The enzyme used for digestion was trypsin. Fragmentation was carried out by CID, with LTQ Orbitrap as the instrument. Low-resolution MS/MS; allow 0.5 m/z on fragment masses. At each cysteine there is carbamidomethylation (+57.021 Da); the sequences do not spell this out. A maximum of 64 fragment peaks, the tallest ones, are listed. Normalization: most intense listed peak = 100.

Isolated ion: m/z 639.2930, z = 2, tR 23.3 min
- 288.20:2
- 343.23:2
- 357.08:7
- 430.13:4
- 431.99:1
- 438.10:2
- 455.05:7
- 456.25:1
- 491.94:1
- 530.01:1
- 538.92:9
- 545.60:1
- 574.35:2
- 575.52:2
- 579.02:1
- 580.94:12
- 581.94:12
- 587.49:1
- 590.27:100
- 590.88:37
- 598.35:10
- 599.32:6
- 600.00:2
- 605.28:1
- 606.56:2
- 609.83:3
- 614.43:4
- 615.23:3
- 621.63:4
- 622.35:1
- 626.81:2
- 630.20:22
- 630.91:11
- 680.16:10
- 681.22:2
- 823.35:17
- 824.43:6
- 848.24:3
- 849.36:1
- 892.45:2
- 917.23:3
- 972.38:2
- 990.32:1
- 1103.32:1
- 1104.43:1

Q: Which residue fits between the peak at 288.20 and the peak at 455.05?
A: Gap 166.85: serine (S) with phosphorylation, residue mass 167.00.

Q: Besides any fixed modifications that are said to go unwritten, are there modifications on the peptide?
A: Yes, it bears phosphorylation on S3.

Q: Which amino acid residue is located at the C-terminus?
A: R (arginine).

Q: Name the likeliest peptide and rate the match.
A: MRS(+79.97)PQPASPAR
Probability correct: 0.99

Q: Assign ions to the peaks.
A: [(430.13, "y4"), (598.35, "y6"), (823.35, "y8"), (288.20, "b2"), (455.05, "b3"), (680.16, "b5"), (848.24, "b7"), (892.45, "y9-H3PO4"), (357.08, "b3-H3PO4"), (917.23, "b8-H2O"), (590.27, "p-H3PO4 2+"), (630.20, "p-H2O 2+"), (630.91, "p-NH3 2+"), (456.25, "b3 iso1"), (681.22, "b5 iso1"), (824.43, "y8 iso1"), (849.36, "b7 iso1")]

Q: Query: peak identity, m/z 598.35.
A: For m/z 598.35, the assignment is y6: the last 6 residues (PASPAR), charge 1+.

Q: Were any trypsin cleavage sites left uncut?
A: The peptide has 1, after R2.

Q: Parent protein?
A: Isoform 2 of Synaptopodin (Synpo, Q8CC35-2), residues 801 to 811; the same sequence is also encoded elsewhere (other genes: 2).